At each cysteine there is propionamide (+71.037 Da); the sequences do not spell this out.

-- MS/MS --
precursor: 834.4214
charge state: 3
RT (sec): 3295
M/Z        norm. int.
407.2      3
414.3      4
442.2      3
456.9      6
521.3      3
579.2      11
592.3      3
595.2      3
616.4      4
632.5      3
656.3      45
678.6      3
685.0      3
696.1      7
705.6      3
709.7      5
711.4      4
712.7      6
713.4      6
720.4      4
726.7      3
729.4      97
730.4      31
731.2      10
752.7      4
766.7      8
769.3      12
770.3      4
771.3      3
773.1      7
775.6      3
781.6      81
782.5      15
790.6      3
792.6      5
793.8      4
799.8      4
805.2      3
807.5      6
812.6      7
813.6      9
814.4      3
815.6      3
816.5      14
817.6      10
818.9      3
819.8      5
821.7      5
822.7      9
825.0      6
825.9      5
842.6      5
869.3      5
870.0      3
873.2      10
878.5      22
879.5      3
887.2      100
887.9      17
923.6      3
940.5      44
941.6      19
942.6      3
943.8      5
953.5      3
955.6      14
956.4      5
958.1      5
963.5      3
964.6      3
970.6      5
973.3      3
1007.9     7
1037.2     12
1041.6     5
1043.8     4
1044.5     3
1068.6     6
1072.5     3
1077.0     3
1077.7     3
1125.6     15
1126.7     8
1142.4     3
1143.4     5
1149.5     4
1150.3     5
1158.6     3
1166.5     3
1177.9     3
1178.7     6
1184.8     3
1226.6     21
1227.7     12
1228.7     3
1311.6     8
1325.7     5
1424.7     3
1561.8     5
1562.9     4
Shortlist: {"GIDTTKNPIPFEM[Oxidation]AQIPGPEMAK": 0.80, "AVDTTKNPIPFEM[Oxidation]AQIPGPEMAK": 0.10}
The fragments do not clearly separate these candidates.
Interpreted peaks for the first candidate: 616.4: b6+; 711.4: y7-H2O+; 729.4: y7+; 781.6: y14++; 887.2: b16++; 940.5: b9+; 941.6: b9+ 13C; 970.6: y9+; 1041.6: y10+; 1561.8: y14+; 1562.9: y14+ 13C

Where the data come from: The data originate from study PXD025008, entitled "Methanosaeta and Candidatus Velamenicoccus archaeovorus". Experimental condition: run type: fraction series; organism: Methanosaeta and Candidatus Velamenicoccus archaeovorus (enrichment culture); material: cells; medium: methanogenic medium with limonene as carbon source; extract: 10 000 S pellet (10kS cells); fraction: gel slice 10. Proteins were proteolysed with trypsin. Spectra were recorded on LTQ Orbitrap Velos using CID fragmentation. The fragment scans are low resolution (about ±0.5 m/z).